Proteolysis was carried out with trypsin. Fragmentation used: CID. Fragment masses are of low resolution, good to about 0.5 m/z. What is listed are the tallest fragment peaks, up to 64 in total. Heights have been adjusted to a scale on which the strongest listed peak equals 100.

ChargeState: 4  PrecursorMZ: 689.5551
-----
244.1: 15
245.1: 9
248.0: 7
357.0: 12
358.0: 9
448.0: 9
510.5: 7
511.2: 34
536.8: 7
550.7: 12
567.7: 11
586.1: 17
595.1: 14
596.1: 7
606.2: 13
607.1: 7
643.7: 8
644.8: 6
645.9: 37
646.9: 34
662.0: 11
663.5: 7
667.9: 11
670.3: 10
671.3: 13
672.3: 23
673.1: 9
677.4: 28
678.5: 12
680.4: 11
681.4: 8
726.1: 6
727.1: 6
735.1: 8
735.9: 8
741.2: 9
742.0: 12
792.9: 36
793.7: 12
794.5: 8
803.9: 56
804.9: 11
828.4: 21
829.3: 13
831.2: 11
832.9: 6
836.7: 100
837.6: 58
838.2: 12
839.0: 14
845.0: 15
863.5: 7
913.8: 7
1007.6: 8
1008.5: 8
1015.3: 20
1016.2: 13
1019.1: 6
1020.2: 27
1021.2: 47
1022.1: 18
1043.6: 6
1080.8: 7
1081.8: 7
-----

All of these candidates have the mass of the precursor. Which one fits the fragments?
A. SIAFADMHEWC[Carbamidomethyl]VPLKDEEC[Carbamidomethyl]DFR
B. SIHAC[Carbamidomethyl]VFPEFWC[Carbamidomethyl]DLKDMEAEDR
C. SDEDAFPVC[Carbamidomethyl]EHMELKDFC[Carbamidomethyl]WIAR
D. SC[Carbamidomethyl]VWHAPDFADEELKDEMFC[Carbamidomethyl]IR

Best fit: D

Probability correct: 0.99
Marked peaks:
- 836.7: y20³⁺
- 803.9: y19³⁺
- 792.9: y12²⁺
- 677.4: b17³⁺
- 828.4: y13²⁺
- 1015.3: b17²⁺
- 595.1: y4
- 550.7: b9²⁺
- 742.0: y18³⁺
- 670.3: b5
- 448.0: y3
- 741.2: b6
- 643.7: b11²⁺
- 248.0: b2
- 596.1: y4 13C
- 1080.8: b18²⁺
- 1043.6: y17²⁺